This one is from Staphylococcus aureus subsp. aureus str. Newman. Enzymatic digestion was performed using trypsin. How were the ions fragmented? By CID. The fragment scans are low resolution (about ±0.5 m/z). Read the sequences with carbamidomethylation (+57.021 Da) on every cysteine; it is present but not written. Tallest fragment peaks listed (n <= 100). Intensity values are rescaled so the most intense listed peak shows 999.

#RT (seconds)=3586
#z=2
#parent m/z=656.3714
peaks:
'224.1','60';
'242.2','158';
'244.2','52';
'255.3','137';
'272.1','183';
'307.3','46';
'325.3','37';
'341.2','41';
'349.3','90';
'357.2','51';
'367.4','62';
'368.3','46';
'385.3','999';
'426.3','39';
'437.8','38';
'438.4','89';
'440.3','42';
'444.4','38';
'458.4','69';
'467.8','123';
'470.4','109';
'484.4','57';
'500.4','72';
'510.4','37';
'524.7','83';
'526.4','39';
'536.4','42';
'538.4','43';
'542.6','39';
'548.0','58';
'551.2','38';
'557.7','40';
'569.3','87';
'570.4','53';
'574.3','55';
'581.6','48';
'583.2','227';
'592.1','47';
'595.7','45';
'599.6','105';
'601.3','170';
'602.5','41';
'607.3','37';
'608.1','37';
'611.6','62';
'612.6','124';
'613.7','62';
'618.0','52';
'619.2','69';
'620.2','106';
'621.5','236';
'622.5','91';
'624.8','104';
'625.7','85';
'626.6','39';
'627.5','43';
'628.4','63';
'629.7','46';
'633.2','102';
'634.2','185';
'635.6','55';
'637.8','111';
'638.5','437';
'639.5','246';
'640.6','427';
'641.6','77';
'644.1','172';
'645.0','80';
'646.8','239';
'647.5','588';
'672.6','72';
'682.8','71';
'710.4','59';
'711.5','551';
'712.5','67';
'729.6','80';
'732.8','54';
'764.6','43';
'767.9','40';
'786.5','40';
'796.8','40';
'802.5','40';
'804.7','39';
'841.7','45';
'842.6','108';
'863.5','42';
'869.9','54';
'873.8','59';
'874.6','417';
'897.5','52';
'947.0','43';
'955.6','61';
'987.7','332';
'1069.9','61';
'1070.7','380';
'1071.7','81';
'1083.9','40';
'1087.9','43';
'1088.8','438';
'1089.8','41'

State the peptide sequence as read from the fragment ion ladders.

Precursor m/z = 656.3714, charge = 2+, neutral mass = 1310.728 Da.

y ladder (C-terminus first), start = water + proton (19.018):
y(n) 242.2: +223.2 = a gap of unknown composition
y(n) 357.2: +115.0 = D
y(n) 470.4: +113.2 = L/I
y(n) 640.6: +170.2 = possibly A + V, or G + L/I
y(n) 711.5: +70.9 = A
y(n) 874.6: +163.1 = Y
y(n) 987.7: +113.1 = L/I
y(n) 1088.8: +101.1 = T
From the last y ion to the whole peptide (MH+): 222.9 = a gap of unknown composition

Stepping through the b ions from the N-terminus, beginning from a proton (1.007):
b(n) 325.3: +324.3 = a gap of unknown composition
b(n) 438.4: +113.1 = L/I
b(n) 601.3: +162.9 = Y
b(n) 672.6: +71.3 = A
b(n) 729.6: +57.0 = G
b(n) 842.6: +113.0 = L/I
b(n) 955.6: +113.0 = L/I
b(n) 1070.7: +115.1 = D
Delta mass, final b ion to full peptide (MH+ minus water): 223.0 = a gap of unknown composition

Combined: [222.9 Da]TLYAGLLD[223.2 Da]. These steps give only the mass of each gap. Each L may be isoleucine.

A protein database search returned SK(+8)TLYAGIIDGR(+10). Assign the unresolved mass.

222.9 = SK(+8) (calculated 223.141)
223.2 = GR(+10) (calculated 223.131)
Calculated mass 1310.731 Da; observed 1310.728 Da.

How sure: 99%
Peak annotations:
- 242.2: y2 +GR(+10)
- 357.2: y3 +D
- 470.4: y4 +I
- 640.6: y6 +GI
- 711.5: y7 +A
- 874.6: y8 +Y
- 987.7: y9 +L
- 1088.8: y10 +T
- 325.3: b3 +SK(+8)T
- 438.4: b4 +L
- 601.3: b5 +Y
- 672.6: b6 +A
- 729.6: b7 +G
- 842.6: b8 +I
- 955.6: b9 +I
- 1070.7: b10 +D
- 307.3: b3-H2O
- 647.5: parent-H2O(2+)
- 641.6: y6 isotope
- 1089.8: y10 isotope